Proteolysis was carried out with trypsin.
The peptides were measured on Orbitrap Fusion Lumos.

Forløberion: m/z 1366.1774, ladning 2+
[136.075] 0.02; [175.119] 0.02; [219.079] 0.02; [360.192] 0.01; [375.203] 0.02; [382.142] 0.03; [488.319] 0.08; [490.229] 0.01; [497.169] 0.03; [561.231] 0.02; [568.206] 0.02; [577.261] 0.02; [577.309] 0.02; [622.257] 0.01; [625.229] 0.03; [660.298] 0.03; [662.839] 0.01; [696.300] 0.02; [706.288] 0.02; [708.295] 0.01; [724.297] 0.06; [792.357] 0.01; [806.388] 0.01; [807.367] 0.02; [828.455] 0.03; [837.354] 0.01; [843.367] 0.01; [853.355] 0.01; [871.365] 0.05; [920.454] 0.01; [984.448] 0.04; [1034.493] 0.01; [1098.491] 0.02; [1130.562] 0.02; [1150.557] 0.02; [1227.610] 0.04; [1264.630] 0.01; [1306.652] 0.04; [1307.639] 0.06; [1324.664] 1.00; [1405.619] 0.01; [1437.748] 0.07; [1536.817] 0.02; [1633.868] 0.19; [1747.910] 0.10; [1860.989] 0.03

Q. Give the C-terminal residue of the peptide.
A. Arginine, R.

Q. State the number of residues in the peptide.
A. Its length is 25 residues.

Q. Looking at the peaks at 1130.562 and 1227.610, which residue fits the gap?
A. The spacing of 97.048 matches proline (P), whose residue mass is 97.053.

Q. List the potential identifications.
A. M[Oxidation]AYDAGVFINPVIPPAC[Carbamidomethyl]APQDTLVR
Confidence: 99%

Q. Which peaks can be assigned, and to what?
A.
136.08  imm Y
175.12  y1
219.08  b2
375.20  internal FIN
382.14  b3
488.32  y4
497.17  b4
561.23  b6-CH4SO
568.21  b5
625.23  b6
660.30  b7-CH4SO
662.84  y12++
696.30  a7
706.29  b7-H2O
724.30  b7
807.37  b8-CH4SO
828.46  y7
843.37  a8
853.36  b8-H2O
871.37  b8
920.45  b9-CH4SO
984.45  b9
1034.49  b10-CH4SO
1098.49  b10
1130.56  y10
1227.61  y11
1306.65  y12-H2O
1307.64  y12-NH3
1324.66  y12
1437.75  y13
1536.82  y14
1633.87  y15
1747.91  y16
1860.99  y17

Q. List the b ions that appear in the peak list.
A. b2, b3, b4, b5, b6, b7, b8, b9 and b10.

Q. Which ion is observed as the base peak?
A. At m/z 1324.664: y12, corresponding to the last 12 residues (PPACAPQDTLVR), charge 1+.

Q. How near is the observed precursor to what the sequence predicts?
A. The m/z calculates to 1366.1827, so the error is -3.9 ppm.